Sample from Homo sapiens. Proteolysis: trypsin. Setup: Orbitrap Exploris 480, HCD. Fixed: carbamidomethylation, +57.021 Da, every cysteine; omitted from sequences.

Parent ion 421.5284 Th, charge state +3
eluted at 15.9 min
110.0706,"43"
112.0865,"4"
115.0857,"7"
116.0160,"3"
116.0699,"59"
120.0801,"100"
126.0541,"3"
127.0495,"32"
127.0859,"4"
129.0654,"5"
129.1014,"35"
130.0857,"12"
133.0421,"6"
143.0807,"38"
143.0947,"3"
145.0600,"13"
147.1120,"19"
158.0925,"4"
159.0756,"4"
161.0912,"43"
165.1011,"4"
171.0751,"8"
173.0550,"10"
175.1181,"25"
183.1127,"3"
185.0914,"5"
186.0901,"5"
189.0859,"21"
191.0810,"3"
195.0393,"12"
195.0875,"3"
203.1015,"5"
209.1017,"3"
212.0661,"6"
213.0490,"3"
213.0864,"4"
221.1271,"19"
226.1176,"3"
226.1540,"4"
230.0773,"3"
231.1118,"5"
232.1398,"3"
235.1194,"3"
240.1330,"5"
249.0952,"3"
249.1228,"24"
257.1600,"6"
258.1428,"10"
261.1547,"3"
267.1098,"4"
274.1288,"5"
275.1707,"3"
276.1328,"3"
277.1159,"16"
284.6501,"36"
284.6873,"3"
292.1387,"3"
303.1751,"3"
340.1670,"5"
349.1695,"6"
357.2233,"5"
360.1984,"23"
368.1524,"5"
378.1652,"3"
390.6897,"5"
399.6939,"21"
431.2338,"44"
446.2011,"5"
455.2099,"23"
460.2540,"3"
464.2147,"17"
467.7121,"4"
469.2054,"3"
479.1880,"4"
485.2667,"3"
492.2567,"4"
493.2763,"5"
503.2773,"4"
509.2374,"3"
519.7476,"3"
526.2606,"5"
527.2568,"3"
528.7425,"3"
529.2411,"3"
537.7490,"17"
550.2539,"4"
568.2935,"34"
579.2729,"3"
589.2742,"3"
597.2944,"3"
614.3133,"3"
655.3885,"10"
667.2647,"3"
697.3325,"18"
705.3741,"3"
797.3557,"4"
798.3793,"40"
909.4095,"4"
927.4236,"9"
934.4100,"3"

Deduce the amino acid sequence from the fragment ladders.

The precursor, m/z 421.5284 with charge state 3+, has neutral mass 1261.563 Da.

y series, C-terminal residue first, counted from water plus a proton (19.018):
y1 175.1181: +156.1003 = R
y2 303.1751: +128.0570 = Q
y3 360.1984: +57.0233 = G
y4 431.2338: +71.0354 = A
y5 568.2935: +137.0597 = H
y6 697.3325: +129.0390 = E
y7 798.3793: +101.0468 = T
y8 927.4236: +129.0443 = E
How far from the last y ion to MH+? 335.15 = a gap that this step does not resolve

That gives <gap 335.15>ETEHAGQR; these steps do not settle the rest.

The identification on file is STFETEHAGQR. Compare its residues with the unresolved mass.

335.15 Da is STF, whose residues add up to 335.148.
The whole peptide comes to 1261.569 Da, against 1261.563 measured.

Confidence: 99%
Identified fragments: 110.0706: H immonium, 112.0865: R-NH3 immonium, 120.0801: F immonium, 129.0654: internal AG, 158.0925: y1-NH3, 161.0912: a2, 171.0751: b2-H2O, 175.1181: y1, 189.0859: b2, 209.1017: internal HA, 221.1271: internal TF-CO, 231.1118: internal TF-H2O, 249.0952: internal EH-H2O, 249.1228: internal TF, 267.1098: internal EH, 276.1328: y5-NH3(2+), 277.1159: internal FE, 284.6501: y5(2+), 303.1751: y2, 340.1670: y6-H2O(2+), 349.1695: y6(2+), 360.1984: y3, 368.1524: internal TEH, 378.1652: internal TFE, 390.6897: y7-H2O(2+), 399.6939: y7(2+), 431.2338: y4, 455.2099: y8-H2O(2+), 464.2147: y8(2+), 528.7425: y9-H2O(2+), 529.2411: y9-NH3(2+), 537.7490: y9(2+), 568.2935: y5, 579.2729: y10-H2O(2+), 697.3325: y6, 798.3793: y7, 909.4095: y8-H2O, 927.4236: y8